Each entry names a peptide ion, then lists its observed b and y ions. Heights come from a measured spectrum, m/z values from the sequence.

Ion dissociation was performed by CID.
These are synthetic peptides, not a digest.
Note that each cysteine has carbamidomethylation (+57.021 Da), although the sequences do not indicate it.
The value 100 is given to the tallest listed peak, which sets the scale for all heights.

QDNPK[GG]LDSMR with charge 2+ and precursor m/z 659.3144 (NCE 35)
  244.093 5 b2+
  306.159 7 y2+
  311.155 3 y5++
  358.136 5 b3+
  393.191 29 y3+
  432.224 2 y6++
  455.188 2 b4+
  480.750 100 y7++
  506.738 2 b8++
  508.218 46 y4+
  537.772 45 y8++
  572.259 4 b9++
  595.285 9 y9++
  621.302 37 y5+
  697.326 3 b5+
  810.410 6 b6+
  863.440 6 y6+
  925.437 5 b7+
  960.493 25 y7+
  1074.536 10 y8+
  1143.510 3 b9+

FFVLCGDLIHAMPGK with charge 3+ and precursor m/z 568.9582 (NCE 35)
  295.144 22 b2+
  301.187 4 y3+
  394.213 11 b3+
  503.265 1 y5+
  507.297 4 b4+
  519.774 10 y10++
  599.789 21 y11++
  640.324 2 y6+
  656.331 55 y12++
  667.327 2 b5+
  705.865 100 y13++
  753.408 2 y7+
  779.881 6 b14++

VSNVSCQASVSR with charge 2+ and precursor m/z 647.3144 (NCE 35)
  262.151 15 y2+
  301.151 13 b3+
  361.219 8 y3+
  400.219 18 b4+
  448.251 24 y4+
  487.251 4 b5+
  497.243 2 y9++
  519.289 12 y5+
  554.264 24 y10++
  597.780 14 y11++
  775.340 5 b7+
  807.378 26 y7+
  846.377 12 b8+
  894.410 100 y8+
  933.409 5 b9+
  993.478 11 y9+
  1032.478 9 b10+
  1107.521 3 y10+
  1119.510 2 b11+
  1194.553 1 y11+

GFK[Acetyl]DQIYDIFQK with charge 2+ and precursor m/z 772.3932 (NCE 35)
  275.171 3 y2+
  375.203 11 b3+
  422.240 27 y3+
  447.721 2 b7++
  490.230 5 b4+
  505.235 1 b8++
  527.782 2 y8++
  535.324 11 y4+
  561.777 4 b9++
  618.288 4 b5+
  635.311 2 b10++
  650.351 20 y5+
  670.348 27 y10++
  699.340 6 b11++
  731.372 21 b6+
  743.882 100 y11++
  813.414 40 y6+
  894.436 11 b7+
  926.498 13 y7+
  1009.463 8 b8+
  1054.557 7 y8+
  1122.547 24 b9+
  1169.584 28 y9+
  1269.615 9 b10+
  1339.689 2 y10+
  1397.674 15 b11+

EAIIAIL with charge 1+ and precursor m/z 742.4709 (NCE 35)
  314.171 3 b3+
  427.255 6 b4+
  429.307 3 y4+
  498.292 50 b5+
  542.391 1 y5+
  611.376 100 b6+

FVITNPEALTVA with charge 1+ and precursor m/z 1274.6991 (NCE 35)
  575.319 2 b5+
  672.372 2 b6+
  700.388 10 y7+
  801.414 2 b7+
  872.451 19 b8+
  985.535 44 b9+
  1028.562 3 y10+
  1086.583 32 b10+
  1127.631 3 y11+
  1185.651 100 b11+

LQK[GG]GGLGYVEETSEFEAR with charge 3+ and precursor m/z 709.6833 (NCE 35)
  242.150 10 b2+
  246.156 15 y2+
  261.637 2 y4++
  271.158 1 b4++
  326.158 1 y5++
  356.211 3 b6++
  375.199 28 y3+
  384.722 1 b7++
  420.198 7 y7++
  466.253 15 b8++
  484.288 15 b3+
  515.788 24 b9++
  522.267 89 y4+
  541.309 6 b4+
  549.241 10 y9++
  580.309 43 b10++
  598.331 17 b5+
  644.830 48 b11++
  651.310 58 y5+
  680.307 11 y11++
  695.354 55 b12++
  738.342 100 y6+
  738.870 31 b13++
  765.360 6 y13++
  768.436 11 b7+
  793.870 4 y14++
  803.391 55 b14++
  822.381 12 y15++
  839.389 70 y7+
  876.926 22 b15++
  931.500 29 b8+
  941.447 48 b16++
  943.450 60 y16++
  968.432 55 y8+
  976.965 6 b17++
  1007.479 4 y17++
  1030.568 30 b9+
  1097.475 48 y9+
  1159.611 11 b10+
  1196.543 5 y10+